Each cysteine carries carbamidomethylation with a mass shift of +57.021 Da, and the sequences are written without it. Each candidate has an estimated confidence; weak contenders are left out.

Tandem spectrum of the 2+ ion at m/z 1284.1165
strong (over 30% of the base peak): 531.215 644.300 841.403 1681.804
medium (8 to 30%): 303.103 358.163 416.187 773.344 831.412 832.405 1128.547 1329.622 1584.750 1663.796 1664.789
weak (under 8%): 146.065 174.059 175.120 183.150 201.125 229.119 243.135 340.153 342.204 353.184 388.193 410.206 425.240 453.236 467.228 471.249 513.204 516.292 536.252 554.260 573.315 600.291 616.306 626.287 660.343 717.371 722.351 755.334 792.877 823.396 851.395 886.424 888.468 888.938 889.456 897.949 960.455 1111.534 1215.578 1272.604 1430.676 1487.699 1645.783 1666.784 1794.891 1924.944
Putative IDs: {"[Acetyl]-MELDLELPPGTGGSPAEGGGSGGGGGLR": 0.99}
Modifications: acetylation on the N-terminus
Precursor mass error: +8.4 ppm
Bond coverage: 21 of 27
Protein match: PPP2R1A-PPP2R2A-interacting phosphatase regulator 1 (PABIR1, Q96E09)
Protein's organism: Homo sapiens
Residues whose order the peaks leave open: P15-A16, G23-L27
Explained peaks: y(21)(2+) 841.403 | y(21) 1681.804 | b(4) 531.215 | b(5) 644.300 | b(2) 303.103 | ELD internal 358.163 | b(3) 416.187 | b(6) 773.344 | y(14) 1128.547 | y(11) 831.412 | y(21)-18(2+) 832.405 | y(20) 1584.750 | y(21)-18 isotope 1664.789 | y(17) 1329.622 | y(21)-18 1663.796 | b(1) 174.059 | ELDL internal 471.249 | ELD-18 internal 340.153 | y(19) 1487.699 | y(20)(2+) 792.877 | y(22) 1794.891 | EL internal 243.135 | y(22)(2+) 897.949 | a(3) 388.193 | PPGT internal 353.184 | y(7) 573.315 | y(12) 960.455 | y(16) 1272.604 | b(4)-18 513.204 | y(15) 1215.578 | LD internal 229.119 | a(5) 616.306 | y(1) 175.120 | y(9) 717.371 | a(1) 146.065 | LDL internal 342.204 | y(18) 1430.676 | b(5)-18 626.287 | PPGTG internal 410.206 | y(6) 516.292 | y(8) 660.343 | b(6)-18 755.334 | b(7) 886.424 | PPGTGG internal 467.228 | LD-28 internal 201.125 | y(22)-18(2+) 888.938

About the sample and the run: Organism of origin: Homo sapiens. Protease: trypsin. Fragmentation was carried out by HCD.